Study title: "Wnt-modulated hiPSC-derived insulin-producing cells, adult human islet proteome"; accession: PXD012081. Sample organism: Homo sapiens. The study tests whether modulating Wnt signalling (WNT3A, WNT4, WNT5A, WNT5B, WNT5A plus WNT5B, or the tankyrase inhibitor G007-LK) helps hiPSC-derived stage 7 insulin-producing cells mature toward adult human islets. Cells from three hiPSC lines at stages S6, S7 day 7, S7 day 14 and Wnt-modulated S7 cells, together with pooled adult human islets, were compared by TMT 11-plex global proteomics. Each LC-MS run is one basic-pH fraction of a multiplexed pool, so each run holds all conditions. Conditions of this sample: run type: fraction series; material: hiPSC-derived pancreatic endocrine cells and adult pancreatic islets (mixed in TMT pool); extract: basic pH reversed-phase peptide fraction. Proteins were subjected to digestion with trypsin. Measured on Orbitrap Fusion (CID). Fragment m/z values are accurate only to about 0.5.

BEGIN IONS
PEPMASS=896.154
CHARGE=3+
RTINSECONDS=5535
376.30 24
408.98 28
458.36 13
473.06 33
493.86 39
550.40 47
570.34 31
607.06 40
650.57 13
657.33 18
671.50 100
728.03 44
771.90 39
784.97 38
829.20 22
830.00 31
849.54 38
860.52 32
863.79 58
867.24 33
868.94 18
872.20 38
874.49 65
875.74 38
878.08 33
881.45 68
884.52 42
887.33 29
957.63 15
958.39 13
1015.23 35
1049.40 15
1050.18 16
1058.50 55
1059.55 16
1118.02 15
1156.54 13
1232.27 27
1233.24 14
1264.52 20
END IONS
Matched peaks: 408.98 [b(3)++]; 458.36 [b(4)++]; 493.86 [b(5)++]; 550.40 [b(6)++]; 607.06 [b(7)++]; 671.50 [b(8)++]; 728.03 [b(9)++]; 784.97 [b(10)++]; 849.54 [b(11)++]; 1156.54 [b(16)++]
Candidate sequences:
* (+229.16)-NK(+229.16)DVAIIELNENEENQVTR (high)
Elemental formula: C108[13C]8H194N30[15N]2O40; Calculated monoisotopic mass: 2685.4339 Da; Backbone bonds with an ion: 10 of 18; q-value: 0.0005; Observed mass: 2685.440 Da; Residues the ladder does not order: N1-D3, N12-Q16, V17-R19